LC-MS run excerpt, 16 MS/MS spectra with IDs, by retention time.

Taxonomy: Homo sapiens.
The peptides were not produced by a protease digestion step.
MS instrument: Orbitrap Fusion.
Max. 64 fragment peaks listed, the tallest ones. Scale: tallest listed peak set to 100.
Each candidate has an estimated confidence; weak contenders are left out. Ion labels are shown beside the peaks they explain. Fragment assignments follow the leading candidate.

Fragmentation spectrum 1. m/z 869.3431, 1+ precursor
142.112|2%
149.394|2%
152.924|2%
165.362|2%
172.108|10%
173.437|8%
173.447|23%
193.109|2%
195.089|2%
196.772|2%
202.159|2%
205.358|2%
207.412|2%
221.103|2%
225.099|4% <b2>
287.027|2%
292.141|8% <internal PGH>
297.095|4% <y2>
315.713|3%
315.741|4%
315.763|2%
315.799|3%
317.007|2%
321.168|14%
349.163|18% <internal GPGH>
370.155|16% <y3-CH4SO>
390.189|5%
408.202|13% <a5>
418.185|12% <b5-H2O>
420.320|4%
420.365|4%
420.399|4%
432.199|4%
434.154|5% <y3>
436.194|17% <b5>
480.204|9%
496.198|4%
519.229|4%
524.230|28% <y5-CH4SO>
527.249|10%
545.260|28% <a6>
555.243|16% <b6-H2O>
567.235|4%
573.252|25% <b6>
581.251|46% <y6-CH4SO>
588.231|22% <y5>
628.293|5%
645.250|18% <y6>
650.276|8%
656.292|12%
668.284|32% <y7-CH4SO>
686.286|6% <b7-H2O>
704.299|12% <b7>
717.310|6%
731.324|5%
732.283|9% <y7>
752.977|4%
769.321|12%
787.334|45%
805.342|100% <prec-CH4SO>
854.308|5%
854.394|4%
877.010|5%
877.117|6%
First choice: HSGPGHMM[Oxidation]
Estimated confidence: confident, 98%
Share of listed intensity explained: 62% | Protein match: Scaffold attachment factor B1 (SAFB, Q15424) | Observed mass: 868.336 Da | Order not shown by the fragments: P4-G5

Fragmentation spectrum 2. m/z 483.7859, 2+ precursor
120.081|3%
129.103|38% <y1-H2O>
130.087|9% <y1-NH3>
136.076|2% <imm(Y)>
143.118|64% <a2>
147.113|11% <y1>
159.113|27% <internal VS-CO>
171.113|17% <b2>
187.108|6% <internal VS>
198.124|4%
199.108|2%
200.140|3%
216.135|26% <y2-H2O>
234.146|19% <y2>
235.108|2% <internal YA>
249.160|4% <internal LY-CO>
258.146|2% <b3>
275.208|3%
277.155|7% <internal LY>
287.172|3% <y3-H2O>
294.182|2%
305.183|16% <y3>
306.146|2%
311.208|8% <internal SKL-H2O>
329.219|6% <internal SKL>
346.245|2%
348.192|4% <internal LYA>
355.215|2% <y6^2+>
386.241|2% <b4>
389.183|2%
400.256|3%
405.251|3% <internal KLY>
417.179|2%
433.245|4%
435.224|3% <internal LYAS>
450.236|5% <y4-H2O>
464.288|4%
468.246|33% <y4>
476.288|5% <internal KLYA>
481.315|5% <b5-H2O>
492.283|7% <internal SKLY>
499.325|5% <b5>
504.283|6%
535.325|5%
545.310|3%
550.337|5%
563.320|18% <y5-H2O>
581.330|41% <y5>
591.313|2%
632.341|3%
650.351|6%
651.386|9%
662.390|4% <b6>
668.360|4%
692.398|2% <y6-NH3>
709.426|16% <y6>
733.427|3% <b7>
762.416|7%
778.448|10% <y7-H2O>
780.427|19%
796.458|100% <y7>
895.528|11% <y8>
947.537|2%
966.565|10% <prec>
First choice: AVSKLYASK
Estimated confidence: confident, 99%
Share of listed intensity explained: 84% | Protein match: Charged multivesicular body protein 3 (CHMP3, Q9Y3E7) | Observed mass: 965.557 Da | Order not shown by the fragments: none

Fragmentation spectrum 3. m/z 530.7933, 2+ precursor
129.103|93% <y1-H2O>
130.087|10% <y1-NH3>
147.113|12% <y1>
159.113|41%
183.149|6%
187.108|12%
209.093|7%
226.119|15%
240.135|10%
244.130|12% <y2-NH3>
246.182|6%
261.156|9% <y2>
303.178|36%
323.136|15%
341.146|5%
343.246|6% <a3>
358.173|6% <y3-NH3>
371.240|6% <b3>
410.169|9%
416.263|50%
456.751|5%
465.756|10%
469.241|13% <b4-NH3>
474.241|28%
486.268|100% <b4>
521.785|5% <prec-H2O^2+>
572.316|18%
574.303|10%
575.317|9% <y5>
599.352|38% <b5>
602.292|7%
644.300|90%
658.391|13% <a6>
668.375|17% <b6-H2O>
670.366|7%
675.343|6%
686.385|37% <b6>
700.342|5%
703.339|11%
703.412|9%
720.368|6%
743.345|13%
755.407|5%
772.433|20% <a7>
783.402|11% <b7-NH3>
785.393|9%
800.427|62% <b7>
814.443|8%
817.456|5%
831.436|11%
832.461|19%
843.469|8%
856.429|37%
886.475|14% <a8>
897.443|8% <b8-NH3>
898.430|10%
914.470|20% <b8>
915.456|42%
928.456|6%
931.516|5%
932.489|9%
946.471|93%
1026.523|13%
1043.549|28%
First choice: RTIDLSNNK
Estimated confidence: confident, 99%
Share of listed intensity explained: 41% | Protein match: Leucine-rich repeat-containing protein 57 (LRRC57, Q8N9N7) | Observed mass: 1059.572 Da | Order not shown by the fragments: R1-I3

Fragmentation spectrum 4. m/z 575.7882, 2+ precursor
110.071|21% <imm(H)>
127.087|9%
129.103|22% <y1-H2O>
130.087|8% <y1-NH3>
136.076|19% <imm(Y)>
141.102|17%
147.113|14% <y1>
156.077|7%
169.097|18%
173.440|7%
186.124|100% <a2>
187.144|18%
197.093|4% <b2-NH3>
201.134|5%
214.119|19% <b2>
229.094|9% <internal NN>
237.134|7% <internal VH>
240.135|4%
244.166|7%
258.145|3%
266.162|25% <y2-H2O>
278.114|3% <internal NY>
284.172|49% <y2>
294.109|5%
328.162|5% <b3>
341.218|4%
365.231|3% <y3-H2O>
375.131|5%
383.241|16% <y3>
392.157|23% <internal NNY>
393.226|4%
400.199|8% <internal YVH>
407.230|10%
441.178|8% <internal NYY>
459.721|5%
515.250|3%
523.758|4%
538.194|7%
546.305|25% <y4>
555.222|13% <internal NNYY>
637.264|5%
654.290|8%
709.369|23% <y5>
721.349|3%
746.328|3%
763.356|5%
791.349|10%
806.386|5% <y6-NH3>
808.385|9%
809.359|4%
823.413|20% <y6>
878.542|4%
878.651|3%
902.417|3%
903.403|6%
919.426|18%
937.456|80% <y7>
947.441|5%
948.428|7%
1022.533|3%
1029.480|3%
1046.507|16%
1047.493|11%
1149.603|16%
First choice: NVNNYYVHK
Estimated confidence: confident, 99%
Share of listed intensity explained: 65% | Protein match: Zinc finger protein ZFPM1 (ZFPM1, Q8IX07) | Observed mass: 1149.562 Da | Order not shown by the fragments: N1-V2

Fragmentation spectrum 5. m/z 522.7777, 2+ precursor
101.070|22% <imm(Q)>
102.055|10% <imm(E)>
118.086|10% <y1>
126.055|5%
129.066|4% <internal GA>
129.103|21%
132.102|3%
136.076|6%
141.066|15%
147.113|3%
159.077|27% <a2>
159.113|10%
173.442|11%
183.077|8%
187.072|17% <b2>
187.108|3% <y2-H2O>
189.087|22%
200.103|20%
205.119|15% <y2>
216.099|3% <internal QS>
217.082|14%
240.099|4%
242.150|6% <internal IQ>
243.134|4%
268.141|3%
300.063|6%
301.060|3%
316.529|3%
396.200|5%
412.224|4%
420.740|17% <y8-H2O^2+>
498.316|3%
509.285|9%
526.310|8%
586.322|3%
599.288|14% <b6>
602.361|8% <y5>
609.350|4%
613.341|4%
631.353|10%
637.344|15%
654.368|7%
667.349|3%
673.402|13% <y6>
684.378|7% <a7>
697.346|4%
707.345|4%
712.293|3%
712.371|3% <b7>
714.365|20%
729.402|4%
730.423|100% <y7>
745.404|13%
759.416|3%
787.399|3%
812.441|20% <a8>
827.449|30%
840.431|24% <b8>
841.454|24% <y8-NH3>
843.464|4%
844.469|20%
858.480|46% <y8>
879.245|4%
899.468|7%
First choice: GEQGARIQSV
Estimated confidence: confident, 99%
Share of listed intensity explained: 53% | Protein match: Laminin subunit beta-3 (LAMB3, Q13751) | Observed mass: 1043.541 Da | Order not shown by the fragments: G1-E2

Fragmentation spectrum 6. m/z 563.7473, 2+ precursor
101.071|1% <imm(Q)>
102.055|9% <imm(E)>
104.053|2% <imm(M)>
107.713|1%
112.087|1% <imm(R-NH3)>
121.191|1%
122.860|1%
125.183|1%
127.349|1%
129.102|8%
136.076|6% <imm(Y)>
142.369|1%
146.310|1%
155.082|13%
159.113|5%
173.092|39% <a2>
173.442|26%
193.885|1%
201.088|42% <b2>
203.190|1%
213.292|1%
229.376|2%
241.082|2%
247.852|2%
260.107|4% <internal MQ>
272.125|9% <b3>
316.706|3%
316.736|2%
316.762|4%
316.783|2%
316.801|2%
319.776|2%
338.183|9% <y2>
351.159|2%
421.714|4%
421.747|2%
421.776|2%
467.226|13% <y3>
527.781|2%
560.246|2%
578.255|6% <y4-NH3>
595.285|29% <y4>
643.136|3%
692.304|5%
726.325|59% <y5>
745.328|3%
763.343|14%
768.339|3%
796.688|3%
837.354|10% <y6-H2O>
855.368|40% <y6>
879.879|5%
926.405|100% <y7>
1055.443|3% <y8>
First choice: AEAEMQERY
Estimated confidence: confident, 99%
Share of listed intensity explained: 74% | Protein match: Protein MCM10 homolog (MCM10, Q7L590) | Observed mass: 1125.480 Da | Order not shown by the fragments: R8-Y9

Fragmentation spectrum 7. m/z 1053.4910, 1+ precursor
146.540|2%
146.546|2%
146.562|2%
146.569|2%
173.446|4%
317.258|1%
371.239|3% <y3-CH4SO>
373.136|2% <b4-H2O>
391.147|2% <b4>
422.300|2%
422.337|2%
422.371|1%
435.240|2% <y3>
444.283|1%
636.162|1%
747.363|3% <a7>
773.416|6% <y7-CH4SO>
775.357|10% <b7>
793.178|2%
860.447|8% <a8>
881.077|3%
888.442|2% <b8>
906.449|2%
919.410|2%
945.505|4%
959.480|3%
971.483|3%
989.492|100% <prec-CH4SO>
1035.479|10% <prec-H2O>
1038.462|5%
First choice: SESSIDRLM[Oxidation]
Estimated confidence: probable, 90%
Share of listed intensity explained: 77% | Protein match: Coatomer subunit gamma-1 (COPG1, Q9Y678) | Observed mass: 1052.484 Da | Order not shown by the fragments: S1-S4, I5-D6

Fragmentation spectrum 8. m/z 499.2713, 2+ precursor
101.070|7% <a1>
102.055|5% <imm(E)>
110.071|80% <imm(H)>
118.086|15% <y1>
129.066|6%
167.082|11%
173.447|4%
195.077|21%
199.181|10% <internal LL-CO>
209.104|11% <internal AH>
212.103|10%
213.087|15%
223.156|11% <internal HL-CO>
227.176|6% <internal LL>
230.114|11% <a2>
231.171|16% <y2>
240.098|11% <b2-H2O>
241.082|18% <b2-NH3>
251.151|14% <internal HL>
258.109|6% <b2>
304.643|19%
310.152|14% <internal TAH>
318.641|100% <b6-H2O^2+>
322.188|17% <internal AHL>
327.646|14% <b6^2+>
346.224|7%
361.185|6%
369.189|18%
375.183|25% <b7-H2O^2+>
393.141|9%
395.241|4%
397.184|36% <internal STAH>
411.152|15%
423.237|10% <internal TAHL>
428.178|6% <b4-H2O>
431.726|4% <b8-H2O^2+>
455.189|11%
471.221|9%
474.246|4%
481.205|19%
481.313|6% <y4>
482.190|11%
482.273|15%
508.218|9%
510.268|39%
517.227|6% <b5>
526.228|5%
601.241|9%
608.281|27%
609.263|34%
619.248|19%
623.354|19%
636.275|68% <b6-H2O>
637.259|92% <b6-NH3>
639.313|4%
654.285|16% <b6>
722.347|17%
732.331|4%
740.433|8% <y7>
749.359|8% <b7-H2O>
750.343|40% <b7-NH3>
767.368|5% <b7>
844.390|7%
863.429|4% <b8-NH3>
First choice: QESTAHLLV
Estimated confidence: confident, 99%
Share of listed intensity explained: 63% | Protein match: Dual E2 ubiquitin-conjugating enzyme/E3 ubiquitin-protein ligase BIRC6 (BIRC6, Q9NR09) | Observed mass: 996.528 Da | Order not shown by the fragments: Q1-E2, S3-A5

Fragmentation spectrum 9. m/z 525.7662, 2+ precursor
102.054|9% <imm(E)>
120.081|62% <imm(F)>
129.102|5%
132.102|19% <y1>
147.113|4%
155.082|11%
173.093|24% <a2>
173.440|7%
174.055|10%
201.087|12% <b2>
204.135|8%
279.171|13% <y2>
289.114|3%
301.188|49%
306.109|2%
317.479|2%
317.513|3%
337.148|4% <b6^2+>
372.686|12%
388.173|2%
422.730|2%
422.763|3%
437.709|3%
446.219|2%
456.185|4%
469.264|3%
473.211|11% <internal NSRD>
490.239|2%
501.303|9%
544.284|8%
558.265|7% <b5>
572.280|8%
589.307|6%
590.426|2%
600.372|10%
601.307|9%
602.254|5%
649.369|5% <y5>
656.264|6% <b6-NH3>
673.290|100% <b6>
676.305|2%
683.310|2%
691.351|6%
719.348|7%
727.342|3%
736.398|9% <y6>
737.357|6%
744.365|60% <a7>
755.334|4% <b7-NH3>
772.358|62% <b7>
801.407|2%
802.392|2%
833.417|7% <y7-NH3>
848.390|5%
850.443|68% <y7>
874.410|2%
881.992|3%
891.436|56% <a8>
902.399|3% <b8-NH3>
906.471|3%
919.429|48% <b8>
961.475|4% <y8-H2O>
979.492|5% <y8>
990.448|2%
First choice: AENSRDVFI
Estimated confidence: confident, 99%
Share of listed intensity explained: 71% | Protein match: Queuosine 5'-phosphate N-glycosylase/hydrolase (QNG1, Q5T6V5) | Observed mass: 1049.518 Da | Order not shown by the fragments: none

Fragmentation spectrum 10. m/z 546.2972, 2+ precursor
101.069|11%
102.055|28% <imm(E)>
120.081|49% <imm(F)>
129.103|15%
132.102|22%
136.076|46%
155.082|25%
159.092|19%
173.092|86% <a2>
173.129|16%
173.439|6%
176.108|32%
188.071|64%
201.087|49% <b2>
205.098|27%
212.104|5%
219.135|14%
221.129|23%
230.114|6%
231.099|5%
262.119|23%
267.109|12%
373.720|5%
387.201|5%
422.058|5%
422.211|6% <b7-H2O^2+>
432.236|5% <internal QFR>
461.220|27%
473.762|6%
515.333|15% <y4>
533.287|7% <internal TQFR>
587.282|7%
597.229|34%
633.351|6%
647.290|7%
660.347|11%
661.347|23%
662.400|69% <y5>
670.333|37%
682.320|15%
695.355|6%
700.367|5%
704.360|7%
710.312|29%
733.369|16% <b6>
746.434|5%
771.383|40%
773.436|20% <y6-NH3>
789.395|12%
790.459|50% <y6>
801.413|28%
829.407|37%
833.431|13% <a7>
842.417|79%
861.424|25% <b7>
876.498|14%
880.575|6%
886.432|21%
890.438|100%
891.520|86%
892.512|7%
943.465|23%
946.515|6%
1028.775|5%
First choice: AETQFRQLV
Estimated confidence: confident, 99%
Share of listed intensity explained: 29% | Protein match: DnaJ homolog subfamily C member 1 (DNAJC1, Q96KC8) | Observed mass: 1090.580 Da | Order not shown by the fragments: A1-E2, L8-V9
Probable co-eluting peptide: AETERLEGW/2 at m/z 545.76, with y1 205.098, y2 262.119, b5 587.282, y5 660.347, b6 700.367, y6 789.395, b7 829.407, b8 886.432, y7 890.438

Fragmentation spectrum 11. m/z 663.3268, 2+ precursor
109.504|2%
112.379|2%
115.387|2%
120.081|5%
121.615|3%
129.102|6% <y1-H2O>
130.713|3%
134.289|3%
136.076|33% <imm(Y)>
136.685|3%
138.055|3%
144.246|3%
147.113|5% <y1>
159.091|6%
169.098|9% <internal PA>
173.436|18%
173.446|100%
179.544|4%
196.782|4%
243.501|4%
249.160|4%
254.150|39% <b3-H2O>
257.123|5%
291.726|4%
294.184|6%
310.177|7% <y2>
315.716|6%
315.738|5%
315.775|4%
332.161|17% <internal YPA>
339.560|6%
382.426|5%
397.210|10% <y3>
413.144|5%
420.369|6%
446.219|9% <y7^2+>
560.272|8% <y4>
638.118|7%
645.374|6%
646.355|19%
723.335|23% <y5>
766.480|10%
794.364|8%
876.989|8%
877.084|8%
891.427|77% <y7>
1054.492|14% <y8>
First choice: GTLYPAYYSYK
Estimated confidence: confident, 99%
Share of listed intensity explained: 47% | Protein match: Receptor expression-enhancing protein 1 (REEP1, Q9H902) | Observed mass: 1324.639 Da | Order not shown by the fragments: G1-L3, P5-A6

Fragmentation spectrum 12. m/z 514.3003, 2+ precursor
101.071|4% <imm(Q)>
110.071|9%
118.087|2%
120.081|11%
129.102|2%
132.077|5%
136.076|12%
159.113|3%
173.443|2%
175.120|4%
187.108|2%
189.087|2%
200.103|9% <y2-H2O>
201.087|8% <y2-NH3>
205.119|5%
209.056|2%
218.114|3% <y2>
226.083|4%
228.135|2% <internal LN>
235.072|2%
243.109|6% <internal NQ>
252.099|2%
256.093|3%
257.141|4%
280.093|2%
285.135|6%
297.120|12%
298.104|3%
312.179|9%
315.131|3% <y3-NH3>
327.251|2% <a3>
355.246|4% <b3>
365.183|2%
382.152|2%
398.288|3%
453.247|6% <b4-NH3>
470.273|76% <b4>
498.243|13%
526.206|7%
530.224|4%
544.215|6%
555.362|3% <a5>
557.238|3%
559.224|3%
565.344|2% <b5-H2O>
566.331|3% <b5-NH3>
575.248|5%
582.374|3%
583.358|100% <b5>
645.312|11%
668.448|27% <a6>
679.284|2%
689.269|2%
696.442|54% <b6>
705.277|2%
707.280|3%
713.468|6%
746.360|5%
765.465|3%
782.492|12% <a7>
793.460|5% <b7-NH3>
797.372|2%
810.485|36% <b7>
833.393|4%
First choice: RVVDLLNQA
Estimated confidence: confident, 99%
Share of listed intensity explained: 65% | Protein match: Symplekin (SYMPK, Q92797) | Observed mass: 1026.586 Da | Order not shown by the fragments: R1-V3, Q8-A9

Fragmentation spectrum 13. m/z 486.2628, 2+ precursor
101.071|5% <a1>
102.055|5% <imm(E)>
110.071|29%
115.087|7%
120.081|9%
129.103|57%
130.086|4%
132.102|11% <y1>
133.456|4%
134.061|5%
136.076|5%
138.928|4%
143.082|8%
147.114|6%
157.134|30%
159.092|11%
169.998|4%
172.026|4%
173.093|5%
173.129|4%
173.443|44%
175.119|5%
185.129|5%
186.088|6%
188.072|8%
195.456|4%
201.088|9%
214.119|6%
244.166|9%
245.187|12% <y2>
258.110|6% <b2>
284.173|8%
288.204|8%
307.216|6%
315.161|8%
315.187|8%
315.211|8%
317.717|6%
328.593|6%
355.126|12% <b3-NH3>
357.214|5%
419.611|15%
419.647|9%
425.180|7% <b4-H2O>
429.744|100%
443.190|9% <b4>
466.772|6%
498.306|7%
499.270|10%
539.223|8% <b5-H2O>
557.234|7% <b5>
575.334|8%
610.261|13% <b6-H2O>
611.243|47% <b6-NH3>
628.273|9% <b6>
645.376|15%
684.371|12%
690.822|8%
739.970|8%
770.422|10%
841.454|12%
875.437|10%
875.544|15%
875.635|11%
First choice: QENANAVLL
Estimated confidence: confident, 99%
Share of listed intensity explained: 20% | Protein match: Paraneoplastic antigen Ma2 (PNMA2, Q9UL42) | Observed mass: 970.511 Da | Order not shown by the fragments: Q1-E2, N3-A4

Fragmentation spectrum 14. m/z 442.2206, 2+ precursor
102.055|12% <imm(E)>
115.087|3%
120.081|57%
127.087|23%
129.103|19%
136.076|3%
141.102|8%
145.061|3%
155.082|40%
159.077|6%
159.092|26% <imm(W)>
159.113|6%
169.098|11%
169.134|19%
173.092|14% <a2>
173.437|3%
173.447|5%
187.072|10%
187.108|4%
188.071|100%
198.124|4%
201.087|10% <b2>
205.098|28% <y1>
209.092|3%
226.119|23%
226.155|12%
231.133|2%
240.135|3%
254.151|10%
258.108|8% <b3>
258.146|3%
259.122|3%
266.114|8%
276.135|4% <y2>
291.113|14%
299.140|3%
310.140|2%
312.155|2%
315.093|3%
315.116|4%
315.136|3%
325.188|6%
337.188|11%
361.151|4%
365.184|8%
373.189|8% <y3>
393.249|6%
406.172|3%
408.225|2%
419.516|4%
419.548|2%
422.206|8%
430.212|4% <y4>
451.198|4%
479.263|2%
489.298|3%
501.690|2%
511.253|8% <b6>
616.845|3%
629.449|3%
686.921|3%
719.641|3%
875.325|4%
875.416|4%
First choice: AEGPVGPAW
Estimated confidence: confident, 99%
Share of listed intensity explained: 19% | Protein match: ATP-binding cassette sub-family B member 6 (ABCB6, Q9NP58) | Observed mass: 882.427 Da | Order not shown by the fragments: A1-E2, P4-V5

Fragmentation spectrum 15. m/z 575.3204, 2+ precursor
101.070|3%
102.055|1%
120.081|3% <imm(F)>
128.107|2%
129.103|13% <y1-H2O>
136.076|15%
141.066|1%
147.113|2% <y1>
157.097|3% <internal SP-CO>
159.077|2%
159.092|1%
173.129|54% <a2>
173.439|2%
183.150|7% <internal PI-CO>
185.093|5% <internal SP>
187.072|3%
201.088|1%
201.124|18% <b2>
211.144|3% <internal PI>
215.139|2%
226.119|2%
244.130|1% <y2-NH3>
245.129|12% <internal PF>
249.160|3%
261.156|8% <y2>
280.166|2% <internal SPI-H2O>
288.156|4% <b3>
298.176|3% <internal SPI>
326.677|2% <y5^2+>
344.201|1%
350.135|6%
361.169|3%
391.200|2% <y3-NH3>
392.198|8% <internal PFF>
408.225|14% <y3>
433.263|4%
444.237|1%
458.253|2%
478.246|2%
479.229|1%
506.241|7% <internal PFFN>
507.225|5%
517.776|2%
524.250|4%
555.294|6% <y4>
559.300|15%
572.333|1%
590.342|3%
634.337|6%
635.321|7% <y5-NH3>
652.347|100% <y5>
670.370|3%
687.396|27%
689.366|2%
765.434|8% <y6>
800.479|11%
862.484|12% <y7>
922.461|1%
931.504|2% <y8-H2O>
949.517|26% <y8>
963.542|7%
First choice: TVSPIPFFNK
Estimated confidence: confident, 99%
Share of listed intensity explained: 70% | Protein match: Auxilin (DNAJC6, O75061) | Observed mass: 1148.626 Da | Order not shown by the fragments: T1-V2

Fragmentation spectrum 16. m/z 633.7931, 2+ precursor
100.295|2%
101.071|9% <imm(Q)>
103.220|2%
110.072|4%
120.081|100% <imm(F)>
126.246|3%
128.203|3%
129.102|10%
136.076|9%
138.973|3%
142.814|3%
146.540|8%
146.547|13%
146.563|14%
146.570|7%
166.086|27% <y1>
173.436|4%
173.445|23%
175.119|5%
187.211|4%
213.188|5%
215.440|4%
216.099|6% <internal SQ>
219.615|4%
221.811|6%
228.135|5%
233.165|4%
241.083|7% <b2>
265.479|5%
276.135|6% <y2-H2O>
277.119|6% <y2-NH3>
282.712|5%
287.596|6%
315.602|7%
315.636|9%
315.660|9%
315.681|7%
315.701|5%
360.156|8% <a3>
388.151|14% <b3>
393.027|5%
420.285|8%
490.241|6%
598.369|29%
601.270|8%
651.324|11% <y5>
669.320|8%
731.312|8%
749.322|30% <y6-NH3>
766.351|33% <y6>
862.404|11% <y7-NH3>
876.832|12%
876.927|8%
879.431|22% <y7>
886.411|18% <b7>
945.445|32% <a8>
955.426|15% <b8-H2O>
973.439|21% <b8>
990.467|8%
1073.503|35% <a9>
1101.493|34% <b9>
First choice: [Gln->pyro-Glu]-QEFLDRNSQF
Estimated confidence: confident, 99%
Share of listed intensity explained: 60% | Protein match: Nuclear pore complex protein Nup155 (NUP155, O75694) | Observed mass: 1265.572 Da | Order not shown by the fragments: Q1-E2, R6-N7